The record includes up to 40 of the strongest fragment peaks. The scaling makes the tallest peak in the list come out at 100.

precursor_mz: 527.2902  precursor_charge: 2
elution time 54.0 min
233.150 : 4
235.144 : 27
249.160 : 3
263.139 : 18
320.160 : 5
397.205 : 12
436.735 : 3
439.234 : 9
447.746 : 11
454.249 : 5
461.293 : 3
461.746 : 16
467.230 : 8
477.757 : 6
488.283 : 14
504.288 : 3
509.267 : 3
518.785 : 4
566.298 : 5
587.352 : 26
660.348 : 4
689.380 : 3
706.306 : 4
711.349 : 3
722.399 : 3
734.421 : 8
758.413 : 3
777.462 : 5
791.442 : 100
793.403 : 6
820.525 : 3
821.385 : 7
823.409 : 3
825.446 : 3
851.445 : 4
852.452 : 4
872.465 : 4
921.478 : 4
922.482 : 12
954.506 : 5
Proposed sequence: VYGFVREAL 99%
Mass error: +0.3 ppm | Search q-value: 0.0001 | Observed mass: 1052.566 Da | Order not shown by the fragments: none
Fragment ions:
ion	m/z
y4	488.283
y5	587.352
y6	734.421
y7	791.442
y8	954.506
y8(2+)	477.757
b2	263.139
b3	320.160
b4	467.230
b5	566.298
b6	722.399
b7	851.445
b8	922.482
b8(2+)	461.746
a2	235.144
a4	439.234
b7 13C	852.452

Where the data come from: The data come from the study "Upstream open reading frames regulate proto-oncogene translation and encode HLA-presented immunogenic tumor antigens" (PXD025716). Species: Homo sapiens. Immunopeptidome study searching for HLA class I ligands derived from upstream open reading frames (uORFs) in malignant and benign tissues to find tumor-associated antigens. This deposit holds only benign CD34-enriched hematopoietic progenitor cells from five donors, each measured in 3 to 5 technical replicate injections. Sample conditions: material: CD34-enriched hematopoietic progenitor cells from mobilized blood; clinical group: benign (no hematological malignancy); extract: HLA class I peptides (W6/32 immunoaffinity); method: nano-LC-MS/MS, Orbitrap Fusion Lumos, CID, positive. Proteolytic digestion was not part of the sample preparation. Spectra were acquired by CID fragmentation.